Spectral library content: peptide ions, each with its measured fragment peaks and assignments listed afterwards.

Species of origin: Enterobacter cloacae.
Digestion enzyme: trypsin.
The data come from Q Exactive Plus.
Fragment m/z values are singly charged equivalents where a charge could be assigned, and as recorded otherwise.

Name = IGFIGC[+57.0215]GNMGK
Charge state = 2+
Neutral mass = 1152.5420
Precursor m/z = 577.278
# mz	Rel. Int.	assignment
84.045	2
84.082	6	K-NH3 immonium
86.097	94	L/I immonium
91.058	3
104.053	6	M immonium
110.072	4
120.081	98	F immonium
127.087	3
129.103	9	y1-H2O
130.087	3	y1-NH3
136.076	4
143.118	4	a2
147.113	6	y1
167.056	4
171.113	15	b2
175.119	5
177.103	3	int GF-CO
187.144	2
204.135	7	y2
205.097	3	int GF
215.139	2
218.061	2	int GC[+57.0215]
221.085	3
233.165	22	int FI-CO
239.095	9
260.198	3
261.161	4	int FI
273.160	11
285.010	7
290.187	2	a3
299.063	9
318.114	11
318.182	32	b3
332.104	2	int C[+57.0215]GN
335.176	8	y3
355.070	38
389.125	2	int GC[+57.0215]GN
391.237	4
403.272	6
415.036	3
417.223	2
418.995	4
444.166	4
449.220	3	y4
503.142	3
506.240	11	y5
520.166	4
530.309	4
560.160	2
666.271	14	y6
706.260	4	y7-NH3
714.424	3
723.292	100	y7
782.340	4
809.469	2
810.331	2
829.449	2
830.458	4
836.375	38	y8
911.386	2
939.373	4
939.380	8
983.446	9	y9
1040.468	35	y10
Confidence: firm